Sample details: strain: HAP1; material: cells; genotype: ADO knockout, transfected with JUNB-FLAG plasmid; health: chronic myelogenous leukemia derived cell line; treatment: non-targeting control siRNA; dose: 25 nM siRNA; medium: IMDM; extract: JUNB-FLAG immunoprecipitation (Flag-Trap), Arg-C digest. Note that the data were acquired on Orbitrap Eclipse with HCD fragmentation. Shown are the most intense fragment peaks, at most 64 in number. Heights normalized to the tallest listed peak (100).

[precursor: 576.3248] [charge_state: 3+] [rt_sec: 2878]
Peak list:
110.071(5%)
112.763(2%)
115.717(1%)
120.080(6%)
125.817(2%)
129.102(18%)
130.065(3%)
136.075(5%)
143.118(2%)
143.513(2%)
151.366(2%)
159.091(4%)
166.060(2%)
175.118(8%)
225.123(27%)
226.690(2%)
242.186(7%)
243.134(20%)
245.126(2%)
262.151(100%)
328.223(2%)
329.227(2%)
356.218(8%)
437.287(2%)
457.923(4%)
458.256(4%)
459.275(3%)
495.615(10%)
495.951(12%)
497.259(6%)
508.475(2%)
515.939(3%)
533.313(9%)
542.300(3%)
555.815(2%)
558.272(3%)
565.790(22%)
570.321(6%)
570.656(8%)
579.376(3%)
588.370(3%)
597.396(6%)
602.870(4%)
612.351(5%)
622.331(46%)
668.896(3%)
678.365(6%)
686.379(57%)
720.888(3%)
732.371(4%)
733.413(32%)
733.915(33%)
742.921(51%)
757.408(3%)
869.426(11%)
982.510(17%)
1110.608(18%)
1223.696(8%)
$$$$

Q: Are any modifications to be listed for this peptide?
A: The answer is yes: acetylation on the N-terminus.

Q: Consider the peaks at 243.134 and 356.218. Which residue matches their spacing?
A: The residue matching the gap of 113.084 is leucine or isoleucine (L/I), residue mass 113.084.

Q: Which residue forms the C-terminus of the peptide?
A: Arginine (R).

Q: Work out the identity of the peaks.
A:
- y1, 175.118
- y2, 262.151
- y8++, 497.259
- y9++, 565.790
- y10++, 622.331
- y11++, 686.379
- y11+++, 457.923
- y12++, 742.921
- y12+++, 495.615
- y13+++, 533.313
- b2, 243.134
- b3, 356.218
- b5, 597.396
- b12++, 733.413
- y2-NH3, 245.126
- y12-H2O++, 733.915
- b2-H2O, 225.123
- a3, 328.223
- precursor-H2O+++, 570.321
- LK internal, 242.186
- imm H, 110.071
- imm F, 120.080
- y11+++ iso1, 458.256
- y12+++ iso1, 495.951
- precursor-H2O+++ iso1, 570.656

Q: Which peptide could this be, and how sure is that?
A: [Acetyl]-SILKIHAREIFDSR
Confidence in the match: almost certain
Runners-up: n/a